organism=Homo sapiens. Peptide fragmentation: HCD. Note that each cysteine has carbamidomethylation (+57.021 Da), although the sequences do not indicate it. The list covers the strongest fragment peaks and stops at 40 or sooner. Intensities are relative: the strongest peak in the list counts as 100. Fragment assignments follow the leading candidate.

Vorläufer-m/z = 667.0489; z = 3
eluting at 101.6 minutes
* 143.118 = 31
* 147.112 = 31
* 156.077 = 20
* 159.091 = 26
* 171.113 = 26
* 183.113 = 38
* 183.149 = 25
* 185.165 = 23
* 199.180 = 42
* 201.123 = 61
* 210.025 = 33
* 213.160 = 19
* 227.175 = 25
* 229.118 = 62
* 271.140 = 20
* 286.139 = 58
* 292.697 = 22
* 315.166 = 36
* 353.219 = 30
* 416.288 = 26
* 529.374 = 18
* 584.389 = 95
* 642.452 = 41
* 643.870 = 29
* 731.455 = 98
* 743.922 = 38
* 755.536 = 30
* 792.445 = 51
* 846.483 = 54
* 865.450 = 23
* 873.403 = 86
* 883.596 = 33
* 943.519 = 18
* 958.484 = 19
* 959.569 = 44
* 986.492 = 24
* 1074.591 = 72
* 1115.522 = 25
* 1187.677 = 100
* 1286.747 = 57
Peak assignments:
y1 +K 147.112
y5 584.389
y5++ 292.697
y6 +F 731.455
y7 +D 846.483
y8 +L 959.569
y9 +D 1074.591
y10 +L 1187.677
y11 +V 1286.747
y11++ 643.870
y17++ 943.519
b2 +LD 229.118
b3 +G 286.139
y14-NH3++ 792.445
a2 201.123
int. GL-CO 143.118
int. GL 171.113
int. LV-CO 185.165
int. LV 213.160
int. LNS 315.166
Best candidate: LDGLNSLVLDLDFPALRK, probable
Formula: C91H151N23O27 | Precursor mass error: +4.9 ppm | Explained intensity: 61% | Bonds covered: 11 of 17 | Species: Homo sapiens | Stretches of unproven order: L4-L7, P14-R17